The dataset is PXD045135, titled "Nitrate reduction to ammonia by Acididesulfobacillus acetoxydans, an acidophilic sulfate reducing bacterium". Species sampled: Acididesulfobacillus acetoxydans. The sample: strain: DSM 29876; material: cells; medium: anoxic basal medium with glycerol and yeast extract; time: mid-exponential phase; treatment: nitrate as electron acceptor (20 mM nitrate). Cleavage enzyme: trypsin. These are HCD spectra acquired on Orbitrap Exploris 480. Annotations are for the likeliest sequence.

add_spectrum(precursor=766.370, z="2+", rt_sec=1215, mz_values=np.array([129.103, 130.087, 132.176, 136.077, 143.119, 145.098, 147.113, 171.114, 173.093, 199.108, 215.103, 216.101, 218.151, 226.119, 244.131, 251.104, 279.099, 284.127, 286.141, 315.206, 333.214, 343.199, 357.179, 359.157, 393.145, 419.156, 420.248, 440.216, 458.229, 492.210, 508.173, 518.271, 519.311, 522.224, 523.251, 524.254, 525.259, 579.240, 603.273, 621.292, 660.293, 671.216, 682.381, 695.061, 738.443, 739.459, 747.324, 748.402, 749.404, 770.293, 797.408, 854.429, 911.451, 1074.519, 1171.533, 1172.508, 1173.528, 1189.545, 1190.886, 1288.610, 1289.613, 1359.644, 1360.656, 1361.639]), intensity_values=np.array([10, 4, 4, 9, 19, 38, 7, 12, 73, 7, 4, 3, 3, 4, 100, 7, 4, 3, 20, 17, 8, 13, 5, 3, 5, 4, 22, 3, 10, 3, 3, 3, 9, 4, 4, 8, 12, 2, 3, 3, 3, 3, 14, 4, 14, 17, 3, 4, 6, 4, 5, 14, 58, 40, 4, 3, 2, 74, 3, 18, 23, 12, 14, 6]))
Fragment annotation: 147.113 (y1 +K) | 333.214 (y3 +SV) | 420.248 (y4 +S) | 519.311 (y5 +V) | 682.381 (y6 +Y) | 797.408 (y7 +D) | 854.429 (y8 +G) | 911.451 (y9 +G) | 1074.519 (y10 +Y) | 1189.545 (y11 +D) | 1288.610 (y12 +V) | 1359.644 (y13 +A) | 173.093 (b2 +TA) | 244.131 (b3 +A) | 343.199 (b4 +V) | 458.229 (b5 +D) | 621.292 (b6 +Y) | 129.103 (y1-H2O) | 130.087 (y1-NH3) | 315.206 (y3-H2O) | 1171.533 (y11-H2O) | 1172.508 (y11-NH3) | 226.119 (b3-H2O) | 440.216 (b5-H2O) | 145.098 (a2) | 143.119 (int. AV-CO) | 171.114 (int. AV) | 215.103 (int. VD) | 251.104 (int. DY-CO) | 279.099 (int. DY) | 286.141 (int. AVD) | 357.179 (int. AAVD) | 393.145 (int. DYGG) | 136.077 (Imm-Y) | 1289.613 (y12 M+1) | 1360.656 (y13 M+1)
Proposed peptides:
1) TAAVDYGGDYVSSVK (confident)
Formula: C67H102N16O25 | Matched intensity: 83% | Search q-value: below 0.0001 | From protein: Hut operon positive regulatory protein (DEACI_2584, A0A8S0W3V9) | Protein positions: 38-52 | Precursor neutral mass: 1530.725 Da | Order taken from the database: T1-A2, S13-V14